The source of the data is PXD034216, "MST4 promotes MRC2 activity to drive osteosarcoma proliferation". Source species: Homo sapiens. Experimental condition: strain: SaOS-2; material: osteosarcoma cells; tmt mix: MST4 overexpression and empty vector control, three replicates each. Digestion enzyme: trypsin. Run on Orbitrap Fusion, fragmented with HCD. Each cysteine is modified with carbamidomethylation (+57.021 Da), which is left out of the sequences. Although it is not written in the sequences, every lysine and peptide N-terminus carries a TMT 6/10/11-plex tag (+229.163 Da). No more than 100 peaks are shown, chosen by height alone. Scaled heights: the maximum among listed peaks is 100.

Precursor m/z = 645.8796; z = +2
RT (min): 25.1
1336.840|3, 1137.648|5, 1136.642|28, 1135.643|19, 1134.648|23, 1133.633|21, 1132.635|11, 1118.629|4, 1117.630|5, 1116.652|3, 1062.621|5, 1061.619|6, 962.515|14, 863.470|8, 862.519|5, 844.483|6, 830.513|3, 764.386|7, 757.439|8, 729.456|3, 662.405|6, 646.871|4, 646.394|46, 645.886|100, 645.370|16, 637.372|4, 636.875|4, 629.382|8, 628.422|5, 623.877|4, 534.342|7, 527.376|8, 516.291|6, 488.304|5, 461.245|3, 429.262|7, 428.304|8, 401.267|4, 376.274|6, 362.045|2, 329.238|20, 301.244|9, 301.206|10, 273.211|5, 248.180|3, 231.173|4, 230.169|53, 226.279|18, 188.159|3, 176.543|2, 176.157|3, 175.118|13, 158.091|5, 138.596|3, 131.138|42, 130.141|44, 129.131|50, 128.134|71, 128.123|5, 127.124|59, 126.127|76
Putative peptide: VVVTTTSQAR
P(correct): 99%
PTMs: only the fixed ones | Chemical formula: C52[13C]4H100N15[15N]O18 | Calculated monoisotopic mass: 1289.7506 Da | Precursor mass error: -4.6 ppm | Matched intensity: 54% | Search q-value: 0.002 | Source protein: 3'-5' exoribonuclease HELZ2 (HELZ2, Q9BYK8) | Protein positions: 890-899 | Protein's organism: Homo sapiens | Observed mass: 1289.745 Da | Order not shown by the fragments: S7-A9
Ions assigned:
126.127: tag reporter
128.134: tag reporter
127.124: tag reporter
230.169: cleaved tag
129.131: tag reporter
130.141: tag reporter
131.138: tag reporter
329.238: b1
962.515: y9
175.118: y1
301.244: a1
428.304: b2
527.376: b3
764.386: y7
628.422: b4
158.091: y1-NH3
128.123: tag reporter
231.173: cleaved tag isotope
637.372: parent-NH3^2
636.875: parent-H2O^2
1116.652: b9
461.245: y4
830.513: b6